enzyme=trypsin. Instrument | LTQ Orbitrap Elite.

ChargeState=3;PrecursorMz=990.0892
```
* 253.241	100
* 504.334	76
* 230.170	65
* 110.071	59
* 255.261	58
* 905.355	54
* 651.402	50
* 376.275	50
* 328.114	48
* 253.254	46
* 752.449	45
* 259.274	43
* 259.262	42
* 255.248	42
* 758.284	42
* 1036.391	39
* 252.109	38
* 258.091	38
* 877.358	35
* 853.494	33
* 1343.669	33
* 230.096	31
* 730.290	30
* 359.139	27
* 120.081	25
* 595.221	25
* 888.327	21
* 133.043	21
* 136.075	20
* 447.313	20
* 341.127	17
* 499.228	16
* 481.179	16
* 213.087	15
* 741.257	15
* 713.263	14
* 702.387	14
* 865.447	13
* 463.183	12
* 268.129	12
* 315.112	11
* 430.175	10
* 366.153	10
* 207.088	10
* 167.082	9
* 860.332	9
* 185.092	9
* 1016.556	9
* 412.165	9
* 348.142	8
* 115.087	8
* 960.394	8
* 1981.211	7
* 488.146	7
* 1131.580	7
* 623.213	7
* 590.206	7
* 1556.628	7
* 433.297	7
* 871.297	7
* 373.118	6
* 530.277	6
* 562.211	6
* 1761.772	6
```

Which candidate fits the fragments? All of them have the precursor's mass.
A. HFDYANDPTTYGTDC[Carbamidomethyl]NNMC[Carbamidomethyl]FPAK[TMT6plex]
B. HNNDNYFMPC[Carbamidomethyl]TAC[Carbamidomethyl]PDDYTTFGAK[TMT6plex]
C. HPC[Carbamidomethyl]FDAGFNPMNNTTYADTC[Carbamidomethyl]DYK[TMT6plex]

The answer is B. Match counts for b and y ions: 3 for A, 16 for B and 1 for C.

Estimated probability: 99%
Assigned peaks:
mz,ion
110.071,imm H
120.081,imm F
133.043,imm C(cam)
136.075,imm Y
185.092,internal PD-CO
213.087,internal PD
230.096,internal PC[Carbamidomethyl]-CO
230.170,tag ion
252.109,b2
258.091,internal PC[Carbamidomethyl]
328.114,internal PDD
341.127,internal PC[Carbamidomethyl]T-H2O
348.142,b3-H2O
359.139,internal PC[Carbamidomethyl]T
366.153,b3
373.118,internal C[Carbamidomethyl]PD
376.275,y1
430.175,internal PC[Carbamidomethyl]TA
447.313,y2
481.179,b4
488.146,internal C[Carbamidomethyl]PDD
504.334,y3
590.206,internal PC[Carbamidomethyl]TAC[Carbamidomethyl]
595.221,b5
651.402,y4
730.290,a6
741.257,b6-NH3
752.449,y5
758.284,b6
853.494,y6
877.358,a7
888.327,b7-NH3
905.355,b7
1016.556,y7
1036.391,b8
1131.580,y8
1343.669,y10